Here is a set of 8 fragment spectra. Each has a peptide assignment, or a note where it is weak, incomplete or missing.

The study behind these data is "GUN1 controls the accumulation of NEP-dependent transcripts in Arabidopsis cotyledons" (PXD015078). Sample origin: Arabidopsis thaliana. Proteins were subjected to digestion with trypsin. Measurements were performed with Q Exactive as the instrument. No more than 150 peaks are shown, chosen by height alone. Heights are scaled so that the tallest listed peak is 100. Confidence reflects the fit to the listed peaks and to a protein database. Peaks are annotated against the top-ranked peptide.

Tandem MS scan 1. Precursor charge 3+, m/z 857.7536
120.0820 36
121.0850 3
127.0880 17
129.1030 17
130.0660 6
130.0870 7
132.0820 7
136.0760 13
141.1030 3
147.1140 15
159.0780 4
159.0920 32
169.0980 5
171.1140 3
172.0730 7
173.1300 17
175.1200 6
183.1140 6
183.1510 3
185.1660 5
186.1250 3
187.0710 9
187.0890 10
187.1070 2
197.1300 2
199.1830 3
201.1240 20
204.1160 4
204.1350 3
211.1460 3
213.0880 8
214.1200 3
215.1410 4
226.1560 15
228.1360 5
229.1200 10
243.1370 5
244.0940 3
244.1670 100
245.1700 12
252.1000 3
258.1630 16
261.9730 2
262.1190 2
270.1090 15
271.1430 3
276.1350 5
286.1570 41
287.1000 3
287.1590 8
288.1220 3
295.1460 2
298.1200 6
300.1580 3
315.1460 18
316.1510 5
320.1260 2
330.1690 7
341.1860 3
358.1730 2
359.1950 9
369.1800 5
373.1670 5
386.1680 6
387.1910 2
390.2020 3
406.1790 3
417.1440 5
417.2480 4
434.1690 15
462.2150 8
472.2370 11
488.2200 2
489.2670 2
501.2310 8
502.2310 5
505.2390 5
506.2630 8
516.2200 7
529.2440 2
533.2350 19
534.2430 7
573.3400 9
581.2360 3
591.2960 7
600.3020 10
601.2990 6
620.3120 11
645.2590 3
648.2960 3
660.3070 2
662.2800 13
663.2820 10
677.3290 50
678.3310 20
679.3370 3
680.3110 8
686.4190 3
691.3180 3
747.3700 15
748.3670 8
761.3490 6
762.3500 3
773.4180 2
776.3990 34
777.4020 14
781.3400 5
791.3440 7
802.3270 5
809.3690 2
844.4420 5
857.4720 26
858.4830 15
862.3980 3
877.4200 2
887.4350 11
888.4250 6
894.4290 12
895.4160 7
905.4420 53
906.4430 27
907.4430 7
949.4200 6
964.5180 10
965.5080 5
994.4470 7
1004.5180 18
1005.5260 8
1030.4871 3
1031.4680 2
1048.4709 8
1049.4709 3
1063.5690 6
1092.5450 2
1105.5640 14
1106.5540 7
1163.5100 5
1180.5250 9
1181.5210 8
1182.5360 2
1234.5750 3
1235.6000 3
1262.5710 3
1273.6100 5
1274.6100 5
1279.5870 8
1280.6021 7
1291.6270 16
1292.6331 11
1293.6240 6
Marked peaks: {"244.1670": "y2", "905.4420": "y8", "677.3290": "y6", "286.1570": "b2", "120.0820": "immonium F", "776.3990": "y7", "159.0920": "immonium W", "906.4430": "y8 isotope", "201.1240": "internal TV", "678.3310": "y6 isotope", "315.1460": "internal WQ", "1004.5180": "y9", "129.1030": "y1-18", "173.1300": "internal TV-28", "258.1630": "a2", "1291.6270": "y12", "434.1690": "internal FGDN", "147.1140": "y1", "747.3700": "b5", "226.1560": "y2-18", "270.1090": "internal GET-18", "777.4020": "y7 isotope", "1105.5640": "y10", "245.1700": "y2 isotope", "894.4290": "b6", "1292.6331": "y12 isotope", "887.4350": "y8-18", "472.2370": "b3", "620.3120": "y5", "229.1200": "internal VE", "600.3020": "b4", "1180.5250": "b9", "187.0710": "internal GE", "359.1950": "y3", "1181.5210": "b9 isotope", "1279.5870": "b10", "748.3670": "b5 isotope", "1005.5260": "y9 isotope", "506.2630": "y4", "462.2150": "internal WQF", "501.2310": "internal WWQ", "213.0880": "internal DP", "1048.4709": "b8-18", "287.1590": "b2 isotope", "130.0870": "y1-17", "330.1690": "y6-18^2+", "907.4430": "y8 2nd isotope", "172.0730": "internal GN", "888.4250": "y8-17", "386.1680": "internal GDNV", "183.1140": "internal TV-18", "502.2310": "internal WWQ isotope", "373.1670": "internal WW", "1163.5100": "b9-17", "1273.6100": "y12-18", "1274.6100": "y12-18 isotope", "316.1510": "internal WQ isotope", "276.1350": "internal QF", "159.0780": "internal GE-28", "1262.5710": "b10-17", "186.1250": "internal NV-28", "271.1430": "internal NVG", "648.2960": "internal WWQF", "679.3370": "y6 2nd isotope", "288.1220": "internal GET", "121.0850": "immonium F isotope", "214.1200": "internal NV", "287.1000": "internal GDN", "341.1860": "y3-18", "1049.4709": "b8-18 isotope", "660.3070": "y6-17", "387.1910": "internal VGET", "295.1460": "internal FF", "320.1260": "internal FGD", "262.1190": "internal NF", "877.4200": "b6-17"}
Match: VWWQFFGDNVGETVEVGNFDPK picked at isotope +1 (probable, 90%)
Theoretical neutral mass: 2569.1914 Da
Residues whose order the peaks leave open: V1-W2, G7-N9, G11-E12

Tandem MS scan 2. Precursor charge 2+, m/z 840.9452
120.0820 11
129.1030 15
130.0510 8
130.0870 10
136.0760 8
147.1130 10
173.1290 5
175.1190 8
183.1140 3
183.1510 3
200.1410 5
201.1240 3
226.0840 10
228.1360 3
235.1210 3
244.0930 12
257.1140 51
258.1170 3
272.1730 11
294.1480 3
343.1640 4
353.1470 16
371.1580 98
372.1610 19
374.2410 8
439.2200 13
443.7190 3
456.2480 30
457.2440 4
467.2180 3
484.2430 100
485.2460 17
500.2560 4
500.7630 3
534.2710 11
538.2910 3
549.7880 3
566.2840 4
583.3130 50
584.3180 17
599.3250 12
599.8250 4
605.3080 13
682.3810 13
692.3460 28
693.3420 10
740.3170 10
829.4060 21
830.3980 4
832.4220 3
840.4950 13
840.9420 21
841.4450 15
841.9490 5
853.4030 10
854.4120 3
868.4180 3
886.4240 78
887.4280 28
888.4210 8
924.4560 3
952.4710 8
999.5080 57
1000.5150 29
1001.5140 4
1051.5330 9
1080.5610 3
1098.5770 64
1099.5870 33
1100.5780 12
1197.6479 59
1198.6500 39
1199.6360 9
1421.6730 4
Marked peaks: {"484.2430": "b4", "371.1580": "b3", "886.4240": "y9", "1098.5770": "y11", "1197.6479": "y12", "999.5080": "y10", "257.1140": "b2", "583.3130": "b5", "1198.6500": "y12 isotope", "1099.5870": "y11 isotope", "456.2480": "a4", "1000.5150": "y10 isotope", "692.3460": "y7", "887.4280": "y9 isotope", "840.9420": "parent^2+", "829.4060": "y8", "372.1610": "b3 isotope", "485.2460": "b4 isotope", "584.3180": "b5 isotope", "353.1470": "b3-18", "129.1030": "y1-18", "841.4450": "parent^2+ isotope", "605.3080": "y6", "682.3810": "b6", "599.3250": "y12^2+", "244.0930": "internal EN", "534.2710": "y5", "130.0870": "y1-17", "147.1130": "y1", "226.0840": "internal EN-18", "374.2410": "y4", "841.9490": "parent^2+ 2nd isotope", "200.1410": "internal NI-28", "1001.5140": "y10 2nd isotope", "343.1640": "a3", "599.8250": "y12^2+ isotope", "566.2840": "b5-17", "1421.6730": "b14", "500.2560": "y10^2+", "1080.5610": "y11-18", "258.1170": "b2 isotope", "832.4220": "parent-17^2+", "549.7880": "y11^2+", "228.1360": "internal NI", "868.4180": "y9-18", "467.2180": "b4-17", "443.7190": "y9^2+"}
Match: [+27.9949]-VENIVVIGHSAC[+57.0215]GGIK (probable, 85%)
Theoretical neutral mass: 1679.8665 Da
Residues whose order the peaks leave open: V1-E2

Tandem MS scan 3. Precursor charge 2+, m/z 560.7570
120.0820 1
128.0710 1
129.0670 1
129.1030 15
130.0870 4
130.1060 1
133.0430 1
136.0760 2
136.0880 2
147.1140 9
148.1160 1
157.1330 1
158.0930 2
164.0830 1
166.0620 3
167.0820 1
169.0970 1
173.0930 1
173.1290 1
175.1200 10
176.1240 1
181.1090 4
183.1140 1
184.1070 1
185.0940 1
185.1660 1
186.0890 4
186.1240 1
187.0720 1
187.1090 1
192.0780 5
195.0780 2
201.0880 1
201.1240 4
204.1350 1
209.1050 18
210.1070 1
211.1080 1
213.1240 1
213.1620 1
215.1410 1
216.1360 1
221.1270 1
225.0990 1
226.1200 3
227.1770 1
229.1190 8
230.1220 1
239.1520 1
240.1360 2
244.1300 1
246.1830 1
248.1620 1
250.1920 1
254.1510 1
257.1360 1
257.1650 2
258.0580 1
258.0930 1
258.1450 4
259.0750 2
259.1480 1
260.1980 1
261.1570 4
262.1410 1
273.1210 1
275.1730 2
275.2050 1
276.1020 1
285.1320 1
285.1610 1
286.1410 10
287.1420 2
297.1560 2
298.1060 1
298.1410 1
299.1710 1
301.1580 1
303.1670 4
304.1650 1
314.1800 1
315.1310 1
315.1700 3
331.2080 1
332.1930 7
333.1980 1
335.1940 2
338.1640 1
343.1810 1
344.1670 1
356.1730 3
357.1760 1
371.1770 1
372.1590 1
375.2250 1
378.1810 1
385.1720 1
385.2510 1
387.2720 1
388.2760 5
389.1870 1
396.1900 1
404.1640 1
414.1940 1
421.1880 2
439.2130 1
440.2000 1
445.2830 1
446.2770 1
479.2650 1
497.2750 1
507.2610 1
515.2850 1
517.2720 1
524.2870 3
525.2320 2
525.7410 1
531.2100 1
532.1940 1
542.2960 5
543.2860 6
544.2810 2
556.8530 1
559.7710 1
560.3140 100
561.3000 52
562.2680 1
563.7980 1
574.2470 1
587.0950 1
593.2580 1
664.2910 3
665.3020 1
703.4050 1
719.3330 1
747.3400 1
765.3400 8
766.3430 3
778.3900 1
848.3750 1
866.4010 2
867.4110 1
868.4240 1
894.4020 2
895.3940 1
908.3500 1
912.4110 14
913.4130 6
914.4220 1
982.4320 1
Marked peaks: {"209.1050": "b2", "912.4110": "y8", "175.1200": "y1", "765.3400": "y7", "913.4130": "y8 isotope", "181.1090": "a2", "766.3430": "y7 isotope", "356.1730": "b3", "664.2910": "y6", "158.0930": "y1-17", "525.2320": "y9^2+", "894.4020": "y8-18", "304.1650": "y2", "210.1070": "b2 isotope", "914.4220": "y8 2nd isotope", "895.3940": "y8-17", "593.2580": "y5", "176.1240": "y1 isotope", "747.3400": "y7-18", "120.0820": "immonium F", "338.1640": "b3-18", "357.1760": "b3 isotope", "439.2130": "b4-18"}
Match: AHFTAS[+27.9949]SSER (unlikely, 30%) or AHFTASS[+27.9949]SER (unlikely, 30%) or AHFTASSS[+27.9949]ER (unlikely, 30%)
The fragments leave the site open.
Protein match: Large ribosomal subunit protein uL24z (RPL26A, P51414)
Position in protein: 17-26
Organism: Arabidopsis thaliana

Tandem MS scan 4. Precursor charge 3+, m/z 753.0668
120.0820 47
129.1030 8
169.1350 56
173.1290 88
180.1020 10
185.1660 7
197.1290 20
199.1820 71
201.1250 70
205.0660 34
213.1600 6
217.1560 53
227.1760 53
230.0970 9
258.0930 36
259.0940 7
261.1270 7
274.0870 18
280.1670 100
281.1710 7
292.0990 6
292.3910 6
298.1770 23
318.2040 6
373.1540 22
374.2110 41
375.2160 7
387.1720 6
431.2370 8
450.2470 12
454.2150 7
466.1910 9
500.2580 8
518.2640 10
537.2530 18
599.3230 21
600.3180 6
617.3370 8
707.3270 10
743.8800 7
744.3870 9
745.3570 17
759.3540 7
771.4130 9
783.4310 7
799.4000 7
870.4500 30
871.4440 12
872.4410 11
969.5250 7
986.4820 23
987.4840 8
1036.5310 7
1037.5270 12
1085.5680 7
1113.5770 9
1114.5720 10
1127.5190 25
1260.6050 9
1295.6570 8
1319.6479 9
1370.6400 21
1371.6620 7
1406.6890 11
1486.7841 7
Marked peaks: {"280.1670": "internal PVT-18", "199.1820": "a2", "227.1760": "b2", "217.1560": "y2", "120.0820": "immonium F", "374.2110": "b3", "870.4500": "y16^2+", "298.1770": "internal PVT", "599.3230": "b6-18", "274.0870": "internal M[+15.9949]GS-18", "1037.5270": "b10", "450.2470": "internal IQHA", "518.2640": "b5", "744.3870": "b14^2+ isotope", "771.4130": "y7", "466.1910": "internal HAPC[+57.0215]", "500.2580": "b5-18", "431.2370": "b4", "617.3370": "b6", "375.2160": "b3 isotope", "1486.7841": "b14", "454.2150": "internal PC[+57.0215]PV", "281.1710": "internal PVT-18 isotope", "743.8800": "b14^2+", "292.0990": "internal M[+15.9949]GS", "318.2040": "y3"}
Match: IIM[+15.9949]GSVSSFVIQHAPC[+57.0215]PVTVV (probable, 90%)
Theoretical neutral mass: 2256.1646 Da
Protein match: (thale cress) hypothetical protein (AXX17_At3g48390, A0A384LEC5)
Position in protein: 136-156
Organism: Arabidopsis thaliana
Peptide ends: one end was not made by the enzyme
Residues whose order the peaks leave open: S7-V10, I11-A14, P15-V18

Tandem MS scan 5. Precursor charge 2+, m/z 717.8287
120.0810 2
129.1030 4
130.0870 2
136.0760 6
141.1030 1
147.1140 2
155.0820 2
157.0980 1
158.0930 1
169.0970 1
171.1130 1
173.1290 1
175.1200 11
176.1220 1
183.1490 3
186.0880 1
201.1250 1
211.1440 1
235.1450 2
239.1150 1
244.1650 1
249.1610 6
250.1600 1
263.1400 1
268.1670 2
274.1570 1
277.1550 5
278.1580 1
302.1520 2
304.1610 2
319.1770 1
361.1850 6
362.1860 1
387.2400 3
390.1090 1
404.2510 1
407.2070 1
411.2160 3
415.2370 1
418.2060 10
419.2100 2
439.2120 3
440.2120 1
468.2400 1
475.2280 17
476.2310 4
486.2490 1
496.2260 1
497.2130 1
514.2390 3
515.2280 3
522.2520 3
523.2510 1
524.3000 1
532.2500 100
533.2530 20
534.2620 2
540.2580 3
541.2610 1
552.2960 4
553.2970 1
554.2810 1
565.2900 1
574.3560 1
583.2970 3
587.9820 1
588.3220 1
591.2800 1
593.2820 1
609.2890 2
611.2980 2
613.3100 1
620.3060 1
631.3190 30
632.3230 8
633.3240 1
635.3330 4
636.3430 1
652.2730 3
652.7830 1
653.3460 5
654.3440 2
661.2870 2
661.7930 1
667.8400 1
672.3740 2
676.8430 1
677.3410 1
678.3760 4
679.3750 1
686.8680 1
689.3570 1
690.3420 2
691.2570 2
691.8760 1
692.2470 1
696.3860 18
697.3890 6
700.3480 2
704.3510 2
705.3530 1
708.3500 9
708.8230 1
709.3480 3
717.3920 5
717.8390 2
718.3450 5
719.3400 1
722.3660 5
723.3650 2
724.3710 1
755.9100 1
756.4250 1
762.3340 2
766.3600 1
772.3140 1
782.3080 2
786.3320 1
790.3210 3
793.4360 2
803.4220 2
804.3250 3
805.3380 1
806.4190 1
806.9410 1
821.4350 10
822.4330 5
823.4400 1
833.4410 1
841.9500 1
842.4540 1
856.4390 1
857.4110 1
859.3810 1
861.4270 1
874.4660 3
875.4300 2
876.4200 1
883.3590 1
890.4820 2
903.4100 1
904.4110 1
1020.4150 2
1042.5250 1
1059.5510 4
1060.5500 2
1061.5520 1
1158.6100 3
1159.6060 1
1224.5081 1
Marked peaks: {"532.2500": "y6", "631.3190": "y7", "533.2530": "y6 isotope", "475.2280": "y5", "175.1200": "y1", "418.2060": "y4", "632.3230": "y7 isotope", "361.1850": "y3", "653.3460": "b6", "552.2960": "b5", "129.1030": "internal VG-28", "476.2310": "y5 isotope", "635.3330": "b6-18", "540.2580": "internal PGFHT", "439.2120": "internal PGFH", "387.2400": "a4", "514.2390": "y6-18", "515.2280": "y6-17", "183.1490": "a2", "782.3080": "y8", "304.1610": "y2", "120.0810": "immonium F", "691.2570": "internal PGFHTC[+47.9847]", "661.2870": "y13^2+", "268.1670": "b3", "419.2100": "y4 isotope", "1020.4150": "y10", "302.1520": "internal PGF", "155.0820": "internal PG", "654.3440": "b6 isotope", "158.0930": "y1-17", "524.3000": "a5", "613.3100": "y7-18", "903.4100": "b8", "211.1440": "b2", "440.2120": "internal PGFH isotope", "239.1150": "internal HT", "553.2970": "b5 isotope", "633.3240": "y7 2nd isotope", "390.1090": "internal HTC[+47.9847]", "661.7930": "y13^2+ isotope", "786.3320": "b7-18", "883.3590": "y9", "708.8230": "parent-18^2+", "157.0980": "internal VG", "1224.5081": "y12", "541.2610": "internal PGFHT isotope", "904.4110": "b8 isotope", "362.1860": "y3 isotope", "176.1220": "y1 isotope", "415.2370": "b4"}
Match: LPGFHTC[+47.9847]VGGGGER (probable, 90%)
Theoretical neutral mass: 1433.6358 Da
Residues whose order the peaks leave open: none

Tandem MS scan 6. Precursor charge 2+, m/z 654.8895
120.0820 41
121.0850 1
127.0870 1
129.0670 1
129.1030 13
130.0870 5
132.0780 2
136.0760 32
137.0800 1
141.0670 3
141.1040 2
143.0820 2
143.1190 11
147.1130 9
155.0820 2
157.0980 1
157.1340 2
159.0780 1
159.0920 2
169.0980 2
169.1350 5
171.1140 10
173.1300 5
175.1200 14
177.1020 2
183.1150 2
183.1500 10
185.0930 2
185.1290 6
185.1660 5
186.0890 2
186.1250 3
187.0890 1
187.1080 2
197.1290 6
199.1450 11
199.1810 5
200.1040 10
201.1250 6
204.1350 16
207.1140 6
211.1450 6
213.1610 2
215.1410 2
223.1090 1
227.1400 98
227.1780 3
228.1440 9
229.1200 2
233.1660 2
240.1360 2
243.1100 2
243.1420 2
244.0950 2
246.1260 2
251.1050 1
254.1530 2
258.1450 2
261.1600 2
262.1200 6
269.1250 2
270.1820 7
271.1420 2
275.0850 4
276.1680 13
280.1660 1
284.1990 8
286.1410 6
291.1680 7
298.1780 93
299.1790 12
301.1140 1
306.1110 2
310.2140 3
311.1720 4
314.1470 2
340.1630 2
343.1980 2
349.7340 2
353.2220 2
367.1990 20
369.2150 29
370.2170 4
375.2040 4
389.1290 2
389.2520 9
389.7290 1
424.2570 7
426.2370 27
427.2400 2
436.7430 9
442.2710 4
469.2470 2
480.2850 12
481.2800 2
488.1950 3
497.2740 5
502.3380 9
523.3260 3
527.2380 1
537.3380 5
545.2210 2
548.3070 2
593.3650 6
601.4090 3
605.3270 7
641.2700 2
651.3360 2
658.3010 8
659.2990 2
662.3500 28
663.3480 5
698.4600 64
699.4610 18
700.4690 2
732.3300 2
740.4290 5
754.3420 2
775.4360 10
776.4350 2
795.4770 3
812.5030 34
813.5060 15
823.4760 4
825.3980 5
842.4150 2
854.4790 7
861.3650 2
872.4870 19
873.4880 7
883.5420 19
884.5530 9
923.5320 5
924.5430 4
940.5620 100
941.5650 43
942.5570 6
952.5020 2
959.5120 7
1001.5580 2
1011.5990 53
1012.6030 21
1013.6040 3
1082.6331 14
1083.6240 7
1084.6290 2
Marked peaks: {"940.5620": "y9", "227.1400": "b2", "298.1780": "b3", "698.4600": "y6", "1011.5990": "y10", "941.5650": "y9 isotope", "812.5030": "y7", "369.2150": "b4", "426.2370": "b5", "1012.6030": "y10 isotope", "883.5420": "y8", "699.4610": "y6 isotope", "813.5060": "y7 isotope", "1082.6331": "y11", "175.1200": "y1", "276.1680": "y2", "299.1790": "b3 isotope", "143.1190": "internal VA-28", "199.1450": "a2", "171.1140": "internal VA", "200.1040": "internal AAG", "389.2520": "y3", "502.3380": "y4", "884.5530": "y8 isotope", "228.1440": "b2 isotope", "270.1820": "a3", "424.2570": "internal NPVL", "197.1290": "internal PV", "923.5320": "y9-17", "169.1350": "internal PV-28", "199.1810": "internal LI-28", "185.1660": "internal VL-28", "497.2740": "b6", "442.2710": "y8^2+", "370.2170": "b4 isotope", "311.1720": "internal NPV", "924.5430": "y9-17 isotope", "310.2140": "internal PVL", "227.1780": "internal LI", "1013.6040": "y10 2nd isotope", "795.4770": "y7-17", "601.4090": "y5", "243.1100": "internal GAN", "314.1470": "internal AGAN", "271.1420": "internal AAGA", "143.0820": "internal AA", "215.1410": "internal IT", "213.1610": "internal VL", "186.0890": "internal AN", "427.2400": "b5 isotope", "340.1630": "internal GANP", "349.7340": "y6^2+", "700.4690": "y6 2nd isotope", "280.1660": "b3-18", "129.0670": "internal AG"}
Match: [+27.9949]-VVAAGANPVLITR (probable, 90%)
Theoretical neutral mass: 1307.7561 Da
Residues whose order the peaks leave open: V1-V2

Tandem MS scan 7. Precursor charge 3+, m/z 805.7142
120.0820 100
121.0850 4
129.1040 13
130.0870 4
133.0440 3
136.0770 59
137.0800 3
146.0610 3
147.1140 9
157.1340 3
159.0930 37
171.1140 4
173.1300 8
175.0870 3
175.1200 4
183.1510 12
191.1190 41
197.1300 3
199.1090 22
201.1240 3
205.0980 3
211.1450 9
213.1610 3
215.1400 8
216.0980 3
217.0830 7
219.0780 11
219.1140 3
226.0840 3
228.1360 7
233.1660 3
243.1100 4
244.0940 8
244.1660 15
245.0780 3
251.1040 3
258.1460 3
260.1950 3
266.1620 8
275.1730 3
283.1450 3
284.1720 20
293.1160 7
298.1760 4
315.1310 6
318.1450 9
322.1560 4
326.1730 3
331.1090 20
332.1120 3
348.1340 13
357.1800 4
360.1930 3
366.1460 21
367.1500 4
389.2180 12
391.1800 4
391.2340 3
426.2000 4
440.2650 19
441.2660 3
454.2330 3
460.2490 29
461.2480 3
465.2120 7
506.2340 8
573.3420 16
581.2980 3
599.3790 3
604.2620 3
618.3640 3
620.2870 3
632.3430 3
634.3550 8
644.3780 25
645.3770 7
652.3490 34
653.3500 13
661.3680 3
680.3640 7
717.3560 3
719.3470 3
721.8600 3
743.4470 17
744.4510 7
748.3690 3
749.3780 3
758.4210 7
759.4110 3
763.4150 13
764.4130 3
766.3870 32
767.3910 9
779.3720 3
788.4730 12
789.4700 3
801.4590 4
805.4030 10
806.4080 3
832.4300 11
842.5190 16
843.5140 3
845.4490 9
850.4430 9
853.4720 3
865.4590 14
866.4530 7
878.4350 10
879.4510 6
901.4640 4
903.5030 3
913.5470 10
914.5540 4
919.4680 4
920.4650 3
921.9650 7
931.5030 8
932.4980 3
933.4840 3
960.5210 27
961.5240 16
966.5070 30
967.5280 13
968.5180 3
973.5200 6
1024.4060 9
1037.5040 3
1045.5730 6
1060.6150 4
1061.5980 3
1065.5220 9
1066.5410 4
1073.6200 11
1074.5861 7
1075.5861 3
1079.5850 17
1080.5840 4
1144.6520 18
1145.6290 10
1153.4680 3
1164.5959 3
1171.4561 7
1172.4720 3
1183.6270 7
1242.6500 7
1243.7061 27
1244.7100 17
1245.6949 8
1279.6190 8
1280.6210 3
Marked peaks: {"120.0820": "immonium F", "136.0770": "immonium Y", "159.0930": "immonium W", "652.3490": "y6", "766.3870": "y7", "966.5070": "y9", "284.1720": "y2", "440.2650": "y4", "1079.5850": "y10", "865.4590": "y8", "129.1040": "y1-18", "653.3500": "y6 isotope", "767.3910": "y7 isotope", "147.1140": "y1", "1024.4060": "b8", "266.1620": "y2-18", "1242.6500": "y11", "1171.4561": "b9", "391.1800": "b3", "426.2000": "internal VNPD", "121.0850": "immonium F isotope", "130.0870": "y1-17", "1080.5840": "y10 isotope", "748.3690": "y7-18", "749.3780": "y7-18 isotope", "133.0440": "immonium C(cam)", "137.0800": "immonium Y isotope", "1153.4680": "b9-18", "441.2660": "y4 isotope", "205.0980": "b2", "1061.5980": "y10-18"}
Match: FGWC[+57.0215]TWDAFYLTVNPDGVHK picked at isotope +2 (confident, 99%)
Theoretical neutral mass: 2412.0997 Da
Residues whose order the peaks leave open: F1-G2, C4-A8, P15-D16, G17-V18

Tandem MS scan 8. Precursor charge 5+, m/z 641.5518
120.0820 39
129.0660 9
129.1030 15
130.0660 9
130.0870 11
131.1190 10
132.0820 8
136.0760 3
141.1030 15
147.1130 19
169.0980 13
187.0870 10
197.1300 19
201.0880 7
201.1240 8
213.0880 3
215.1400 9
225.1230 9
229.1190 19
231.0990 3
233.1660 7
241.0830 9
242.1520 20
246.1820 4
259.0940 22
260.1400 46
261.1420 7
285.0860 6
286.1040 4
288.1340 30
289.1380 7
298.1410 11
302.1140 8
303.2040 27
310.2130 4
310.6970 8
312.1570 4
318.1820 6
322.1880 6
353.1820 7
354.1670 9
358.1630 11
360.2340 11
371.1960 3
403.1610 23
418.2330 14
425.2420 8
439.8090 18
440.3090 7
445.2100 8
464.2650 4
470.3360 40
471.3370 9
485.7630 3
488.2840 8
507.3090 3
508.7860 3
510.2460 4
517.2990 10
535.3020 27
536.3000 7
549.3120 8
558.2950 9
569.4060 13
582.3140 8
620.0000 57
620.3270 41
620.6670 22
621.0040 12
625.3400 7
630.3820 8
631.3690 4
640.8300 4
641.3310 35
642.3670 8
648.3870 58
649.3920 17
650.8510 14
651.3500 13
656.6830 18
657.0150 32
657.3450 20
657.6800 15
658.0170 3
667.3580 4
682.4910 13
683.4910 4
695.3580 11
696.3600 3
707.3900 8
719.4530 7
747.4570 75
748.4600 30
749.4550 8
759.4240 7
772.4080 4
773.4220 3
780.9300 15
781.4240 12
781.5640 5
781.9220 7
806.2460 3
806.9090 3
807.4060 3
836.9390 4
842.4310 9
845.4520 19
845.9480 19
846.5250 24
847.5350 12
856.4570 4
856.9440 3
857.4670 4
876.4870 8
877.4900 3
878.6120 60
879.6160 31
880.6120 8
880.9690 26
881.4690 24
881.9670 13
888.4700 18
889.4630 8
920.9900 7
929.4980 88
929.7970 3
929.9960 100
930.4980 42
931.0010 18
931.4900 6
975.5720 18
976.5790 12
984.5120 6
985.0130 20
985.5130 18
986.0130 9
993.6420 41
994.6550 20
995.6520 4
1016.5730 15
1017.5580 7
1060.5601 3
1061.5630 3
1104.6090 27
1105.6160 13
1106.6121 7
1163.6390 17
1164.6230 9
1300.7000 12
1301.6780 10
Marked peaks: {"929.9960": "y16^2+ isotope", "929.4980": "y16^2+", "747.4570": "b7", "648.3870": "b6", "620.0000": "y16^3+", "930.4980": "y16^2+ 2nd isotope", "120.0820": "immonium F", "748.4600": "b7 isotope", "303.2040": "y3", "535.3020": "b5", "1104.6090": "b10", "880.9690": "y15^2+", "881.4690": "y15^2+ isotope", "846.5250": "b8", "259.0940": "internal EE", "985.0130": "y17-17^2+", "242.1520": "internal LQ", "845.4520": "y14^2+", "845.9480": "y14^2+ isotope", "147.1130": "y1", "229.1190": "internal VE", "985.5130": "y17-17^2+ isotope", "888.4700": "y8", "975.5720": "b9", "931.0010": "y16^2+ 3rd isotope", "1163.6390": "y10", "649.3920": "b6 isotope", "129.1030": "y1-18", "141.1030": "internal PA-28", "1016.5730": "y9", "780.9300": "y13^2+", "418.2330": "y4", "650.8510": "y11^2+", "881.9670": "y15^2+ 2nd isotope", "169.0980": "internal PA", "651.3500": "y11^2+ isotope", "1105.6160": "b10 isotope", "847.5350": "b8 isotope", "1300.7000": "y11", "976.5790": "b9 isotope", "695.3580": "internal PAEFLH", "298.1410": "internal PAE", "358.1630": "internal VEE", "130.0870": "y1-17", "517.2990": "y5", "558.2950": "internal PAEFL", "241.0830": "internal EE-18", "986.0130": "y17-17^2+ 2nd isotope", "201.1240": "internal VE-28", "488.2840": "b9^2+", "445.2100": "internal PAEF", "582.3140": "y10^2+", "630.3820": "y6", "707.3900": "y12^2+", "920.9900": "y16-17^2+", "201.0880": "internal AE", "1106.6121": "b10 2nd isotope", "353.1820": "internal ELQ-18", "759.4240": "y7", "322.1880": "internal LHA", "984.5120": "y17-18^2+", "836.9390": "y14-17^2+", "246.1820": "y2", "464.2650": "b4", "772.4080": "y13-17^2+", "631.3690": "b6-17", "231.0990": "internal EE-28", "508.7860": "y9^2+", "371.1960": "internal ELQ", "507.3090": "a5", "696.3600": "internal PAEFLH isotope"}
Match: VNLHALVVEELQPAEFLHFKEELVDGVK picked at isotope +1 (confident, 99%)
Theoretical neutral mass: 3201.7074 Da
Residues whose order the peaks leave open: V1-H4, L11-Q12